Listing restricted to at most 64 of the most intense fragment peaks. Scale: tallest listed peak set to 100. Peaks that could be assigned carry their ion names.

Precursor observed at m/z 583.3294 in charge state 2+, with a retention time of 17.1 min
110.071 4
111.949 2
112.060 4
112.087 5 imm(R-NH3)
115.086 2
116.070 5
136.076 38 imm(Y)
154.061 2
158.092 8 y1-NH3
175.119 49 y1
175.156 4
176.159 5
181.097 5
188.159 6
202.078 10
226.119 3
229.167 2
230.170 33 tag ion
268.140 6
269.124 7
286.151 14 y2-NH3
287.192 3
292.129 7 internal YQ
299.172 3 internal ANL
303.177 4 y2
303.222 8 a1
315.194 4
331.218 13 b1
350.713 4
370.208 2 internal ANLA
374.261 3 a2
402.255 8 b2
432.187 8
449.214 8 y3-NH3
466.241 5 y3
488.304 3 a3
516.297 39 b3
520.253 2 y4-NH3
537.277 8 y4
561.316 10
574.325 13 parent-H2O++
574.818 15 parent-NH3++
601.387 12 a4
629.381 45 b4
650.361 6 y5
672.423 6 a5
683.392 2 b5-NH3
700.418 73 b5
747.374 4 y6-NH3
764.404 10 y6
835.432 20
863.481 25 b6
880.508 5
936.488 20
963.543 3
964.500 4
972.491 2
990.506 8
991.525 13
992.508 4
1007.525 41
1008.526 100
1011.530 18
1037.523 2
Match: (tmt)-TANLAYQR, 0.99
PTMs: a TMT 6/10/11-plex tag on the N-terminus
Calculated mass: 1164.6454 Da
Error: -1.0 ppm
Cleavages seen: 7 of 7
Precursor neutral mass: 1164.644 Da

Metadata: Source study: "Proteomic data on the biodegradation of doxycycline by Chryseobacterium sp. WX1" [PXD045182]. Species of origin: Chryseobacterium sp. P567. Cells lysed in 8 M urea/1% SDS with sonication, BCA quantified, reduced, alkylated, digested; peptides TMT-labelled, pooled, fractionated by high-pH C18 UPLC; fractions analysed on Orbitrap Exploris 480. Experimental condition: strain: WX1; material: cells; time: 24 h; medium: doxycycline degradation medium. The proteins were cleaved with trypsin. The measurements used Orbitrap Exploris 480 as the mass spectrometer and HCD for fragmentation.